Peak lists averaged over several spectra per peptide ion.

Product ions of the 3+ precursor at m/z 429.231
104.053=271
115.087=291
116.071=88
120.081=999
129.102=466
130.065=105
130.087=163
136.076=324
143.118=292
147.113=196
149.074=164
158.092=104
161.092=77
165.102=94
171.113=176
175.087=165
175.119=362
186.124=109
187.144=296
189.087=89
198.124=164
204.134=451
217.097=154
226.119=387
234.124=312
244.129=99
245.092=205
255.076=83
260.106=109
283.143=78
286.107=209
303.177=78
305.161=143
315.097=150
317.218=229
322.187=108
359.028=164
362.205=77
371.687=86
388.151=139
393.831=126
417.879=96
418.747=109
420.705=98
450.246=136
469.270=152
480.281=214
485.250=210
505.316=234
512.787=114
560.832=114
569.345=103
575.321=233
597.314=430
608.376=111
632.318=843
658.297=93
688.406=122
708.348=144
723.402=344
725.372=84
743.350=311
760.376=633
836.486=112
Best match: NFSTIDKYIGK
ID confidence: near certain, 99%
Elemental formula: C59H92N14O18; Monoisotopic mass: 1284.6714 Da; Explained intensity: 35%; Bonds covered: 9 of 10
Assigned peaks: 120.081 is imm(F); 129.102 is y1-H2O; 204.134 is y2; 723.402 is y6; 136.076 is imm(Y); 234.124 is a2; 317.218 is y3; 480.281 is y4; 245.092 is b2-NH3; 147.113 is y1; 130.087 is y1-NH3; 469.270 is y8++; 512.787 is y9++; 836.486 is y7; 608.376 is y5; 418.747 is y7++; 186.124 is y2-H2O; 362.205 is y6++

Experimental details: The sample derives from Escherichia coli. The fragmentation method was HCD.